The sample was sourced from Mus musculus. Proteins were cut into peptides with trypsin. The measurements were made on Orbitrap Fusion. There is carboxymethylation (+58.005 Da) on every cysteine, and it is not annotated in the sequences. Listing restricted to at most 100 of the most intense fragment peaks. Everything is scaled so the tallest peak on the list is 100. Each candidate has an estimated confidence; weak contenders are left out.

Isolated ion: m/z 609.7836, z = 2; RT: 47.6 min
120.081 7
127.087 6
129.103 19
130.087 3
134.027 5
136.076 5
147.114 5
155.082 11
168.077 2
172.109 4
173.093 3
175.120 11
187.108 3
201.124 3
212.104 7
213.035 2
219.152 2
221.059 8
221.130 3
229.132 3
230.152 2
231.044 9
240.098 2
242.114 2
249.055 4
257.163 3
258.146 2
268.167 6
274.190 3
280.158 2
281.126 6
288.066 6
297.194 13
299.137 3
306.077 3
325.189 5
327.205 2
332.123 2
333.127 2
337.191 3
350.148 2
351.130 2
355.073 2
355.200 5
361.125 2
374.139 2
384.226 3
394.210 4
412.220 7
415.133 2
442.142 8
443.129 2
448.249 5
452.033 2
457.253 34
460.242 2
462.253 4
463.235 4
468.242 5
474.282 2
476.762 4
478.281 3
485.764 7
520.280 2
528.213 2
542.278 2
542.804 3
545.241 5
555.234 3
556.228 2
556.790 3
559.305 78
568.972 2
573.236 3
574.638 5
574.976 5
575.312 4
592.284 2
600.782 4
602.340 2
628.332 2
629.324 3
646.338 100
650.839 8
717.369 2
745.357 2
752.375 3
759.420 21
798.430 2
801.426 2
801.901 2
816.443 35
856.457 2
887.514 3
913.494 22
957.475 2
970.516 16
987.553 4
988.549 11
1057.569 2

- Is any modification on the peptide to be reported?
  No modifications to list.

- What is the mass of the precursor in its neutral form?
  1217.553 Da = 2 × (m/z − 1.00728).

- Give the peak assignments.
  * 175.12 = y1+
* 274.19 = y2+
* 462.25 = y4+
* 559.31 = y5+
* 646.34 = y6+
* 759.42 = y7+
* 816.44 = y8+
* 913.49 = y9+
* 457.25 = y9++
* 970.52 = y10+
* 485.76 = y10++
* 249.06 = b2+
* 306.08 = b3+
* 573.24 = b6+
* 257.16 = y2-NH3+
* 542.28 = y5-NH3+
* 628.33 = y6-H2O+
* 798.43 = y8-H2O+
* 448.25 = y9-H2O++
* 476.76 = y10-H2O++
* 231.04 = b2-H2O+
* 288.07 = b3-H2O+
* 442.14 = b5-H2O+
* 134.03 = a1+
* 221.06 = a2+
* 545.24 = a6+
* 600.78 = parent-H2O++
* 127.09 = internal GP-CO
* 155.08 = internal GP
* 201.12 = internal LS
* 212.10 = internal GPG
* 242.11 = internal SGP
* 258.15 = internal GLS
* 268.17 = internal PGL
* 299.14 = internal SGPG
* 325.19 = internal GPGL
* 355.20 = internal PGLS

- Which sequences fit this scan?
  CSGPGLSPGMVR (confidence 0.99)

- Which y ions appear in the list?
  y1, y2, y4, y5, y6, y7, y8, y9 and y10.